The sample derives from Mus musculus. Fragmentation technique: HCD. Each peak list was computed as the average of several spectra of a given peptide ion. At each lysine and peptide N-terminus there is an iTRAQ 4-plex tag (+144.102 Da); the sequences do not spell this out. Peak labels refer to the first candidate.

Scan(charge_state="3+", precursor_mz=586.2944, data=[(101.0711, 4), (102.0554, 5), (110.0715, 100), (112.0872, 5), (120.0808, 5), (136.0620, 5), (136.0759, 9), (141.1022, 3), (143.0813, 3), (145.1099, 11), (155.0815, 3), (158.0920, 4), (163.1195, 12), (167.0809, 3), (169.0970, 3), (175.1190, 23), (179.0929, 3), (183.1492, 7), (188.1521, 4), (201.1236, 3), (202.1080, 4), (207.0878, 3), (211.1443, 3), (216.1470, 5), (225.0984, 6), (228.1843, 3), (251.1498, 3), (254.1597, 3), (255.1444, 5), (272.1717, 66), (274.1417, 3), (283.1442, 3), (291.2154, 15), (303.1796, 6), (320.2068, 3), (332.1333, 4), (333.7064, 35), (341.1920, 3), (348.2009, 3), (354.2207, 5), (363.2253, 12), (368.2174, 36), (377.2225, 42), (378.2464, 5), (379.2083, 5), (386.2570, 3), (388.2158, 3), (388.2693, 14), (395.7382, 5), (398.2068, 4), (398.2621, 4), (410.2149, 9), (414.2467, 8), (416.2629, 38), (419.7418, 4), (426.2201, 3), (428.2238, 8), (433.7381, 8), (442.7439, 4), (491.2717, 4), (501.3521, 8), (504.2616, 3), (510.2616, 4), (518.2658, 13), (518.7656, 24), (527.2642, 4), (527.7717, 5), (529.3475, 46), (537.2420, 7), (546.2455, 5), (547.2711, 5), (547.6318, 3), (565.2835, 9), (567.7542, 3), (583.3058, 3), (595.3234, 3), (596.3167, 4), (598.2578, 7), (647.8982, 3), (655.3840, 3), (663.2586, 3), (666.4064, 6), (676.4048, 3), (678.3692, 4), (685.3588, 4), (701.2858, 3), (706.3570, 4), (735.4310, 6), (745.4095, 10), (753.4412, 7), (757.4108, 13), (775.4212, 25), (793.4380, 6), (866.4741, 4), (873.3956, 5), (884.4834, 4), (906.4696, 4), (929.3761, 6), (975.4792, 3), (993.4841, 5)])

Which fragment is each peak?
110.0715: immonium H | 272.1717: y2 | 529.3475: b4 | 377.2225: b6++ | 416.2629: b3 | 368.2174: b6-H2O++ | 333.7064: b5++ | 775.4212: y7-H3PO4 | 175.1190: y1 | 388.2693: a3 | 145.1099: tag ion | 565.2835: y5-H3PO4 | 501.3521: a4 | 428.2238: y4-H3PO4 | 433.7381: b7-H2O++ | 753.4412: b6 | 183.1492: internal PL-CO | 666.4064: b5 | 225.0984: internal HS | 303.1796: b2 | 735.4310: b6-H2O | 255.1444: y2-NH3 | 873.3956: y7 | 112.0872: immonium R-NH3 | 216.1470: b1 | 546.2455: y9++ | 158.0920: y1-NH3 | 678.3692: y6-H3PO4 | 866.4741: b7-H2O | 442.7439: b7++ | 188.1521: a1 | 491.2717: b8++ | 884.4834: b7 | 332.1333: y5++ | 906.4696: y8-H3PO4 | 348.2009: internal PLH | 251.1498: internal LH | 341.1920: y3-H3PO4 | 207.0878: internal HS-H2O | 211.1443: internal PL | 283.1442: y5-H3PO4++ | 201.1236: internal SL | 254.1597: y2-H2O | 388.2158: y7-H3PO4++ | 663.2586: y5

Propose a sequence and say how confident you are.
ASLLHSMPLHSS(+79.97)PR
How sure: fairly confident, 95%